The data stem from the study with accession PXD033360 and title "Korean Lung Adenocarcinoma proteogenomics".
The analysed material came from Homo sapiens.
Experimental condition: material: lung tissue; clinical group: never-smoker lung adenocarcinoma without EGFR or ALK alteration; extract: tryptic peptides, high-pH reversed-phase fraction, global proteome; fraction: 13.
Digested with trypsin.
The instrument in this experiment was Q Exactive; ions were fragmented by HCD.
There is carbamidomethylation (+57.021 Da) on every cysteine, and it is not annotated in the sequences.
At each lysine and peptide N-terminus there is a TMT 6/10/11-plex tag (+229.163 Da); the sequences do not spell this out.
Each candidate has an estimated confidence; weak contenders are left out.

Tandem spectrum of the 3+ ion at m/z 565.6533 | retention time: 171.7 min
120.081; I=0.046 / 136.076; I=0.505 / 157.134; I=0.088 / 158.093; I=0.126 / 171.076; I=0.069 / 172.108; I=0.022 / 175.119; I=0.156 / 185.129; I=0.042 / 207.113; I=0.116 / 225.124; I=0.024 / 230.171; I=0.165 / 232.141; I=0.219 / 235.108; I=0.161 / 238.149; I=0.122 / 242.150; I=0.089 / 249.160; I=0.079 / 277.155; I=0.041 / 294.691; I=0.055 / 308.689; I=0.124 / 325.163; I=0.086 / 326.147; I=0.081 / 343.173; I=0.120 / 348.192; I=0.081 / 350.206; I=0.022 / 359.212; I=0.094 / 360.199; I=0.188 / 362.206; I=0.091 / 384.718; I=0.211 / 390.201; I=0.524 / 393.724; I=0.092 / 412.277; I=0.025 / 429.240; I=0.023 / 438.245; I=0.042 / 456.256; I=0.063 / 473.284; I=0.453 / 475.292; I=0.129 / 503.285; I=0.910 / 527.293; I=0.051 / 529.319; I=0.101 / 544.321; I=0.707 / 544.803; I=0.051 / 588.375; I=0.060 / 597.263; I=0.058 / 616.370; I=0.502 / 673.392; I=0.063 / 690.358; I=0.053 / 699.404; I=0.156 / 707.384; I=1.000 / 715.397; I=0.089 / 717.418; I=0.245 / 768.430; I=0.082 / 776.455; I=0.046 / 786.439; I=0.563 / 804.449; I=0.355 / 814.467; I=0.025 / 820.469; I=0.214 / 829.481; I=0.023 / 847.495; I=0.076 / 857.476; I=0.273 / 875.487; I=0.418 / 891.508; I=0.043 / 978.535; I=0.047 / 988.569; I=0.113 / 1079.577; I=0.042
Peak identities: 175.119 y1 +R, 232.141 y2 +G, 360.199 y3 +Q, 473.284 y4 +L, 544.321 y5 +A, 707.384 y6 +Y, 820.469 y7 +I, 891.508 y8 +A, 978.535 y9 +S, 1079.577 y10 +T, 390.201 b1 +C, 503.285 b2 +L, 616.370 b3 +L, 717.418 b4 +T, 804.449 b5 +S, 875.487 b6 +A, 988.569 b7 +I, 158.093 y1-NH3, 343.173 y3-NH3, 456.256 y4-NH3, 527.293 y5-NH3, 690.358 y6-NH3, 699.404 b4-H2O, 786.439 b5-H2O, 857.476 b6-H2O, 362.206 a1, 475.292 a2, 588.375 a3, 776.455 a5, 847.495 a6, 157.134 internal-AI-CO, 185.129 internal-AI, 207.113 internal-YA-CO, 235.108 internal-YA, 242.150 internal-LQ, 249.160 internal-IY-CO, 277.155 internal-IY, 348.192 internal-AIY, 136.076 immonium Y, 230.171 whole tag
Peptide candidates:
* CLLTSAIYALQGR [confident, 99%]
PTMs: only the fixed ones
Molecular formula: C72[13C]4H128N19[15N]O21S
Error: -0.4 ppm
Matched intensity: 85%
Cleavages seen: 12 of 12
Measured neutral mass: 1693.938 Da
Residues whose order the peaks leave open: none